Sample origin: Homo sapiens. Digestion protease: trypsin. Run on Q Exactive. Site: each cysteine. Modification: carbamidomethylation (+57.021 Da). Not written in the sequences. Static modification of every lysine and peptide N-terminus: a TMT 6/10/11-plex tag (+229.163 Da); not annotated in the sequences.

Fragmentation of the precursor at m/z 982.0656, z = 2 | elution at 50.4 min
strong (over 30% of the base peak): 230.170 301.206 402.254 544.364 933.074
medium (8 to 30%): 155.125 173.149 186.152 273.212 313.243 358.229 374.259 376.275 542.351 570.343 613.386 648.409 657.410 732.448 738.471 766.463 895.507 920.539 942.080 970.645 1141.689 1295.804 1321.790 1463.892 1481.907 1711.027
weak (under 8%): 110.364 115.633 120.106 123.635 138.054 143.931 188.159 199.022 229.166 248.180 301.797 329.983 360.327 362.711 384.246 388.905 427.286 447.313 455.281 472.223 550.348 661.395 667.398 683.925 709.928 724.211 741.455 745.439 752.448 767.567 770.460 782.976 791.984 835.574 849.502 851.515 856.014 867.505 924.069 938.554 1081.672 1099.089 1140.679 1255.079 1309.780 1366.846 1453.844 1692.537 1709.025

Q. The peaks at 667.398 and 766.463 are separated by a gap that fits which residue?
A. A residue mass of 99.068, that of valine (V), matches the observed gap of 99.065.

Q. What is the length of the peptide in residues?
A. Number of residues: 12.

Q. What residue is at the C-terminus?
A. Lysine [K].

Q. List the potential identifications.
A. {"ATPAPVEKS[+79.9663]PAK": "confident"}

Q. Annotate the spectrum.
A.
  230.170 intact tag
  273.212 a1
  301.206 b1
  374.259 a2
  376.275 y1
  384.246 b2-H2O
  402.254 b2
  447.313 y2
  542.351 a4
  544.364 y3
  550.348 y6-H3PO4++
  570.343 b4
  613.386 y4-H3PO4
  648.409 y8-H3PO4++
  661.395 b9-H3PO4++
  667.398 b5
  683.925 y9-H3PO4++
  709.928 b10-H3PO4++
  732.448 y10-H3PO4++
  738.471 a6
  745.439 b11-H3PO4++
  766.463 b6
  782.976 y11-H3PO4++
  851.515 int(PAPVEK)
  895.507 b7
  933.074 prec-H3PO4++
  970.645 y5-H3PO4
  1295.804 y8-H3PO4
  1321.790 b9-H3PO4
  1366.846 y9-H3PO4
  1463.892 y10-H3PO4

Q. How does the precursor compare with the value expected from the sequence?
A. By calculation the m/z is 982.0653, which means an error of +0.3 ppm.

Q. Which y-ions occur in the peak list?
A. y1, y2 and y3.

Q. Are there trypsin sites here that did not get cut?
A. No cut occurred after K8, so the count is 1.

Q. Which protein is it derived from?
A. Histone H1.5 (H1-5, P16401), residues 10 to 21.